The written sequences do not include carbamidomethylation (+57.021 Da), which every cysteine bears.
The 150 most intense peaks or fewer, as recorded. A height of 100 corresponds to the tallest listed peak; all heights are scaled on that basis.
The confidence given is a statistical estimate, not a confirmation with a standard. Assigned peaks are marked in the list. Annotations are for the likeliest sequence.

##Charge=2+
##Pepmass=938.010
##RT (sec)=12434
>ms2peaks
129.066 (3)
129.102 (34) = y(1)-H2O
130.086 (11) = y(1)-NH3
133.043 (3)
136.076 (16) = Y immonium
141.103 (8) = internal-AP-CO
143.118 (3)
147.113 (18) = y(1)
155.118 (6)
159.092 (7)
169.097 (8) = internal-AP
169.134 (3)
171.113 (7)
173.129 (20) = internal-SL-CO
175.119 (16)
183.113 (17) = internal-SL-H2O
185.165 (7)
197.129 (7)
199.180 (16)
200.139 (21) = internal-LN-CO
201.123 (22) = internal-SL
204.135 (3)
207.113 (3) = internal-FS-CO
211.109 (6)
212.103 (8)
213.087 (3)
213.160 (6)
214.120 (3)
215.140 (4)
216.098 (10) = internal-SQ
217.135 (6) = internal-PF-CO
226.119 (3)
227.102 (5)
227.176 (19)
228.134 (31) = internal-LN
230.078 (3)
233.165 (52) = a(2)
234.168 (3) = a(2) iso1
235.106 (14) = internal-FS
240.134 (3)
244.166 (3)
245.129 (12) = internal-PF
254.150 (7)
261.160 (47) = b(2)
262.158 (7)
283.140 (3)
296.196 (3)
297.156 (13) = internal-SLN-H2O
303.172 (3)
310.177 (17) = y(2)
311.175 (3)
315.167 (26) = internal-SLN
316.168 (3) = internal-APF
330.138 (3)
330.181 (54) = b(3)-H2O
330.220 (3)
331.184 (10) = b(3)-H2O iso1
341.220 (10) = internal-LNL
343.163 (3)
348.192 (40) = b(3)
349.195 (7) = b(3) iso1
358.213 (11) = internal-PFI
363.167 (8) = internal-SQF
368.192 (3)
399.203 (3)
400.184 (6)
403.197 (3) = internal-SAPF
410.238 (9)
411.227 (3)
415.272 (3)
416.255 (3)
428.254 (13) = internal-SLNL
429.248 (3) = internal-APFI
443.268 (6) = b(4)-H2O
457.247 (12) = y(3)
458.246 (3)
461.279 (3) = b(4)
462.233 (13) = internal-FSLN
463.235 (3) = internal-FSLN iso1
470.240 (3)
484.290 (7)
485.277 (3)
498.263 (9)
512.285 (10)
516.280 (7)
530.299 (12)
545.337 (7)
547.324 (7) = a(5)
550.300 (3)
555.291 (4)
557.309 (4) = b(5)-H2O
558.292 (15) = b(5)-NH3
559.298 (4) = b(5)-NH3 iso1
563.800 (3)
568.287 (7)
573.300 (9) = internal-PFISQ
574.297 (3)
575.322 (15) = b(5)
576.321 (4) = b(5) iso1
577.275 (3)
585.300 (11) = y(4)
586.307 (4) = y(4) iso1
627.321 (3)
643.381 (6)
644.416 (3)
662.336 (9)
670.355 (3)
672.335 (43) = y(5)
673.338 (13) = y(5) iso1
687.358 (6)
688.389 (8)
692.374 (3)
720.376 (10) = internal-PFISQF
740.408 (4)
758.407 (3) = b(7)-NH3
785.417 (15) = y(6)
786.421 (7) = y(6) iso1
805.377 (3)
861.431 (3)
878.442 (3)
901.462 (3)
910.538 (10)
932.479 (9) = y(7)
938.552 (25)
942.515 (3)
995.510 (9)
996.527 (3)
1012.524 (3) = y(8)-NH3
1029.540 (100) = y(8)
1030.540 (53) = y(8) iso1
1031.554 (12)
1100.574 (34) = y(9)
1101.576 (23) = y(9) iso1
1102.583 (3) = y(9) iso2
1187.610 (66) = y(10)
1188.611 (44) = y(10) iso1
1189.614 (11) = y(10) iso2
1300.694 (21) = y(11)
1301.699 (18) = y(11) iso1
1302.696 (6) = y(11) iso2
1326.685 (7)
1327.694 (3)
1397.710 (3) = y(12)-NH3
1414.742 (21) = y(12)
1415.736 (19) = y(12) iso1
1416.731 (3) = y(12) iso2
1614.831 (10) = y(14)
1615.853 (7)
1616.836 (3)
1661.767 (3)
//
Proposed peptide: IFSLNLSAPFISQFYK 99%
Calculated mass: 1873.9978 Da | Intensity explained: 74% | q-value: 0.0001 | Organism: Taeniopygia guttata

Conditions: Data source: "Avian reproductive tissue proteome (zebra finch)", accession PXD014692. Sample species: Taeniopygia guttata. The study characterises the germline-restricted chromosome (GRC) of the zebra finch and tests whether GRC-linked gene paralogs are translated. Testes from seven males and ovaries from two females were analysed by gel-fractionated shotgun proteomics, searching for peptides specific to GRC-linked versus autosomal paralogs. The digesting enzyme was trypsin. Instrument: Q Exactive (fragmentation by HCD).